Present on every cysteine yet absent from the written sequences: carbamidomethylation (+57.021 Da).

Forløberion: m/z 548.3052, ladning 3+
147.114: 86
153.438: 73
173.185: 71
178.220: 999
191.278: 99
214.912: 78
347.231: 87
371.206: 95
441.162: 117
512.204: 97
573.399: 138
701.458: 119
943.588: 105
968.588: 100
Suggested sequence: EDVDAAVK(+114.04)QLLSLK
ID confidence: 90%
Alternative assignments: n/a
Theoretical neutral mass: 1641.8938 Da; Precursor error: +0.0 ppm; Share of listed intensity explained: 33%; Bond coverage: 5 of 13; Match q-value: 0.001; Source protein: Bifunctional glutamate/proline--tRNA ligase (EPRS1, P07814); Position in protein: 775-788; Measured neutral mass: 1641.894 Da; Order not fixed by the main ion series: E1-V7, S12-L13
Marked peaks: y1+ at 147.11, y3+ at 347.23, b4-H2O+ at 441.16, b5-H2O+ at 512.20, y5+ at 573.40, y6+ at 701.46, y7+ at 943.59

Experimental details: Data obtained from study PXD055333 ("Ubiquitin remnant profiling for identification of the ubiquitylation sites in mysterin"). Origin (species): Homo sapiens. Digestion: trypsin. Instrument: Orbitrap Fusion Lumos, HCD.